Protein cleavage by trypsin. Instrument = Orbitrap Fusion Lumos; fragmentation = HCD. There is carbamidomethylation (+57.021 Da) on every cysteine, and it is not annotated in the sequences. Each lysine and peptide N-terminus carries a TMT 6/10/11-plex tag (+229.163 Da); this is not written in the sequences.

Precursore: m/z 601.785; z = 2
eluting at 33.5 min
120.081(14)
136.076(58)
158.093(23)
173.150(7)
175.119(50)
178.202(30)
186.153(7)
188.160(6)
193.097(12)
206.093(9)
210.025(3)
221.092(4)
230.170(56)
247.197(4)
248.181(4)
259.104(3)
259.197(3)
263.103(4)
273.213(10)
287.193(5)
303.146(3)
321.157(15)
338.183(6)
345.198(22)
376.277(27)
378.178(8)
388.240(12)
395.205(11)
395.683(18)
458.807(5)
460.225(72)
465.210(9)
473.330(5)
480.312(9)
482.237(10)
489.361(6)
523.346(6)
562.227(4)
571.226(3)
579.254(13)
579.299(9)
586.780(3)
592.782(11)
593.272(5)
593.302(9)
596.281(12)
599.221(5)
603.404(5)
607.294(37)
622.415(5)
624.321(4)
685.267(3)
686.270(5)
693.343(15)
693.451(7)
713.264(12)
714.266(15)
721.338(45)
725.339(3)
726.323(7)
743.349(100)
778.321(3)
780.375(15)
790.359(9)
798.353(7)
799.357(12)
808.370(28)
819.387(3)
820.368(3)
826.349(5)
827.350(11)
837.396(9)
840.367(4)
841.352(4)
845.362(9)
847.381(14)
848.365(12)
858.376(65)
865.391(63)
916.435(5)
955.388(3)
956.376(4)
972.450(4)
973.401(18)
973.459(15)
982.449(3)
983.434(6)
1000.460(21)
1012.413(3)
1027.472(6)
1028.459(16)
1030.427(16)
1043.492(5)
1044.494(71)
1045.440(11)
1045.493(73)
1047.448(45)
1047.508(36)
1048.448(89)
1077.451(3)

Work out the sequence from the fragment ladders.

The precursor's neutral mass is 1201.555 Da, given m/z 601.785 and charge 2+.

Start at 19.018 (water plus a proton) and follow the y series from the C-terminus:
y1 175.119: +156.101 = R
y2 338.183: +163.064 = Y
y3 395.205: +57.022 = G
y4 482.237: +87.032 = S
y5 596.281: +114.044 = N
y6 743.349: +147.068 = F
y7 858.376: +115.027 = D
Last y -> MH+ (whole peptide): 344.19 = D with the terminal +229.16

b ladder as read from the N-terminus, with a proton (1.007) as the base:
b1 345.198: +344.191 = D with the terminal +229.16
b2 460.225: +115.027 = D
b3 607.294: +147.069 = F
b4 721.338: +114.044 = N
b5 808.370: +87.032 = S
b6 865.391: +57.021 = G
b7 1028.459: +163.068 = Y
Step from the final b ion to the whole peptide (MH+ - H2O): 156.09 = R

DDFNSGYR is the matched peptide, and its calculated mass is 1201.557 Da.

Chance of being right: 99%
Peaks accounted for: 120.081 is F immonium; 136.076 is Y immonium; 158.093 is y1-NH3; 175.119 is y1; 193.097 is internal GY-CO; 221.092 is internal GY; 230.170 is intact tag; 259.104 is internal NSG; 263.103 is internal DF; 321.157 is y2-NH3; 338.183 is y2; 345.198 is b1; 378.178 is y3-NH3; 395.205 is y3; 460.225 is b2; 465.210 is y4-NH3; 482.237 is y4; 579.254 is y5-NH3; 579.299 is a3; 592.782 is parent-H2O²⁺; 593.272 is parent-NH3²⁺; 596.281 is y5; 607.294 is b3; 693.343 is a4; 721.338 is b4; 725.339 is y6-H2O; 726.323 is y6-NH3; 743.349 is y6; 780.375 is a5; 790.359 is b5-H2O; 808.370 is b5; 837.396 is a6; 840.367 is y7-H2O; 841.352 is y7-NH3; 847.381 is b6-H2O; 848.365 is b6-NH3; 858.376 is y7; 865.391 is b6; 1000.460 is a7; 1028.459 is b7